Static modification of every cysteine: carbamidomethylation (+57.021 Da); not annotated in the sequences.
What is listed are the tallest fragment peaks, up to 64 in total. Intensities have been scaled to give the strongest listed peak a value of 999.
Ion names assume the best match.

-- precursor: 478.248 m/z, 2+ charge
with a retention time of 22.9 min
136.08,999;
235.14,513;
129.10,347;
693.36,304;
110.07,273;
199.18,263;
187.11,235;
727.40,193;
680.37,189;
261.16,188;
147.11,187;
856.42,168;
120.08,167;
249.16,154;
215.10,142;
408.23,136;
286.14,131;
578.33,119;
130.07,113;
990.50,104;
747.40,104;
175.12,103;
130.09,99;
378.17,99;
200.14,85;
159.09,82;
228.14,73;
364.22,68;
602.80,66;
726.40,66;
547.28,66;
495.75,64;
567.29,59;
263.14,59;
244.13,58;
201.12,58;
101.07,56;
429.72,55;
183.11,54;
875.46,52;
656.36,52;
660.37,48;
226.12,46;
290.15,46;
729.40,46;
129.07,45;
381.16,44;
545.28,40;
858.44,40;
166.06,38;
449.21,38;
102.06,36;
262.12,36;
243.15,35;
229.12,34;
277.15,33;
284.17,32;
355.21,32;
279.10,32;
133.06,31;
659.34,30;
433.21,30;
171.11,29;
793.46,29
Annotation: 147.11 y(1), 261.16 y(2), 408.23 y(3), 578.33 y(5), 693.36 y(6), 856.42 y(7), 263.14 b(2), 378.17 b(3), 129.10 y(1)-H2O, 130.09 y(1)-NH3, 243.15 y(2)-H2O, 244.13 y(2)-NH3, 235.14 a(2), 171.11 int VA, 187.11 int DV-CO, 215.10 int DV, 262.12 int FN, 279.10 int YD, 286.14 int DVA, 433.21 int DVAF, 449.21 int YDVA, 120.08 imm(F), 136.08 imm(Y)
Leading candidate: VYDVAFNK (99%)
Formula: C45H66N10O13
Matched intensity: 57%
Precursor neutral mass: 954.481 Da

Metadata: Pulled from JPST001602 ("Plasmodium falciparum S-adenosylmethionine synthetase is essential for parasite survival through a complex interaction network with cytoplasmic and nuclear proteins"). Sample details: organism: Plasmodium falciparum; strain: NF54; extract: streptavidin pull-down of biotinylated proteins; method: nanoLC-MS/MS Orbitrap Exploris 480 DDA positive mode. Peptides were generated by digestion with trypsin. Tandem mass spectra were obtained by HCD.